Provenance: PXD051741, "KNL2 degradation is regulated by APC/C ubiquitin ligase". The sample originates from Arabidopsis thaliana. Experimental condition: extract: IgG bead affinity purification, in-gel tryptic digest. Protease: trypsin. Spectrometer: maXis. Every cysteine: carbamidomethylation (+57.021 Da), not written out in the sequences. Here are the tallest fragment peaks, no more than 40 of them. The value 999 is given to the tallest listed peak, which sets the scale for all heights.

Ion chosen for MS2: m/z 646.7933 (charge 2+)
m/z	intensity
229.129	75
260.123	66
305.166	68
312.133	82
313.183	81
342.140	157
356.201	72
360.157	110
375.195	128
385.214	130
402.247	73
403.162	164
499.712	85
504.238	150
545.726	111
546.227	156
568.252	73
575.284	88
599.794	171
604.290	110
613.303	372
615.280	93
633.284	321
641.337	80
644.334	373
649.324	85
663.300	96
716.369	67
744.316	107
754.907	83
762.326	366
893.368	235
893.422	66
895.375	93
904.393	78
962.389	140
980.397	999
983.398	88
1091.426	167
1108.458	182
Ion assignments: 313.183 b3, 375.195 y3, 504.238 y4, 545.726 y9-H2O^2, 546.227 y9-NH3^2, 615.280 y5-H2O, 633.284 y5, 744.316 y6-H2O, 762.326 y6, 893.368 y7, 962.389 y8-H2O, 980.397 y8, 1091.426 y9-NH3, 1108.458 y9
Candidate: ALQSMEEEAER
Conf.: confident
Formula: C51H85N15O22S; Mass error: +0.5 ppm; Matched intensity: 52%; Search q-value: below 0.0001; Precursor neutral mass: 1291.572 Da